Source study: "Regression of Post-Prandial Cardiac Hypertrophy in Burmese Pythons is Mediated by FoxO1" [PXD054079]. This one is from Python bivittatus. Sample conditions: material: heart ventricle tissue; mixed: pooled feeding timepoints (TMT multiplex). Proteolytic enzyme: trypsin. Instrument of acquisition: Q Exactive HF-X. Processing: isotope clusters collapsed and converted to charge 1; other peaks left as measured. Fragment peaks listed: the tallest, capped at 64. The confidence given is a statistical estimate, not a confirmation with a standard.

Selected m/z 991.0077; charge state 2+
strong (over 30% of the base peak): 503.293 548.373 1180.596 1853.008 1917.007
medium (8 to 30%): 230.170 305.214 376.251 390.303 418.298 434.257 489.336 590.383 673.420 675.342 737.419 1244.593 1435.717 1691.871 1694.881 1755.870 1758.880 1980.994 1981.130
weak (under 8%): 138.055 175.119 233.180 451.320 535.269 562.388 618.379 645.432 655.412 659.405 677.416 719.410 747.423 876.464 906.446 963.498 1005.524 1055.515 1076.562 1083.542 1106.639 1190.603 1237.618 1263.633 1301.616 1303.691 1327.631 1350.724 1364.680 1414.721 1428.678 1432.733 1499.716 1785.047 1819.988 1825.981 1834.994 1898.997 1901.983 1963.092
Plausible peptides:
1. (tmtpro)-LATM(ox)PPM(ox)VEGDGLASR (0.90)
Mods: a TMTpro tag on the N-terminus, oxidation on M4 and oxidation on M7; Formula: C77[13C]7H142N20[15N]2O28S2; Error: +1.4 ppm; Matched intensity: 36%; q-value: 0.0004; From protein: Ankyrin-2 isoform X1 (LOC103063352, A0A9F5IYP6); Protein positions: 650-665; Organism: Python bivittatus; Precursor neutral mass: 1980.001 Da; Residues whose order the peaks leave open: P5-E9, G10-D11, G12-S15
Peak annotations: 503.293 = y5 | 1180.596 = y12-CH4SO | 418.298 = b1 | 590.383 = b3 | 489.336 = b2 | 737.419 = b4 | 1244.593 = y12 | 673.420 = b4-CH4SO | 305.214 = whole tag | 1980.994 = precursor | 390.303 = a1 | 675.342 = y7 | 1499.716 = y15-CH4SO | 175.119 = y1 | 1083.542 = y11-CH4SO | 1428.678 = y14-CH4SO | 1414.721 = b11-CH4SO | 1327.631 = y13-CH4SO | 719.410 = b4-H2O | 562.388 = a3